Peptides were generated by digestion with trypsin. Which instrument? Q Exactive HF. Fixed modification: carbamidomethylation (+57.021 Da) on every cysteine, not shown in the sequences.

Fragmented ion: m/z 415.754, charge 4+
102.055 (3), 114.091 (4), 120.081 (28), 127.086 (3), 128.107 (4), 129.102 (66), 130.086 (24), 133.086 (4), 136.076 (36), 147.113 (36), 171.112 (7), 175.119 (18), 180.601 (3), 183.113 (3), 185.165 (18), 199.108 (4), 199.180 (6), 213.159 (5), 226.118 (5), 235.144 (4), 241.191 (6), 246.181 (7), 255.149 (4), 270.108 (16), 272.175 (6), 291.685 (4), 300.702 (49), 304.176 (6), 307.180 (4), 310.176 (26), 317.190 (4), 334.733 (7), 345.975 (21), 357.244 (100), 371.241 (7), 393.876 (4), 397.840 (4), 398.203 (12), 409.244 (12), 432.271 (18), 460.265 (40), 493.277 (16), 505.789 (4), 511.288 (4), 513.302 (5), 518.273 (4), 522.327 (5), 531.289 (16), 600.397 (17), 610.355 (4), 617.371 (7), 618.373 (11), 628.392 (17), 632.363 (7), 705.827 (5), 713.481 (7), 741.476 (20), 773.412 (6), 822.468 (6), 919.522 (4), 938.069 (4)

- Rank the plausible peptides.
  FRKPVLPGDKLVYK, very strong

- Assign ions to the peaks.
  imm. F (120.081) | y1-H2O (129.102) | y1-NH3 (130.086) | imm. Y (136.076) | y1 (147.113) | PGD internal (270.108) | b2 (304.176) | y8+++ (307.180) | y2 (310.176) | b6++ (371.241) | PGDK internal (398.203) | y3 (409.244) | b3 (432.271) | y8++ (460.265) | b9++ (505.789) | PGDKL internal (511.288) | y4 (522.327) | a5 (600.397) | PGDKLV internal (610.355) | b11-H2O++ (617.371) | b5 (628.392) | a6 (713.481) | b6 (741.476) | y7 (822.468) | y8 (919.522)

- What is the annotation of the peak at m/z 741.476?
  The peak at m/z 741.476 comes from b6, that is, the first 6 residues (FRKPVL), charge 1+.

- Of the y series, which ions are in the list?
  y1, y2, y3, y4, y7 and y8.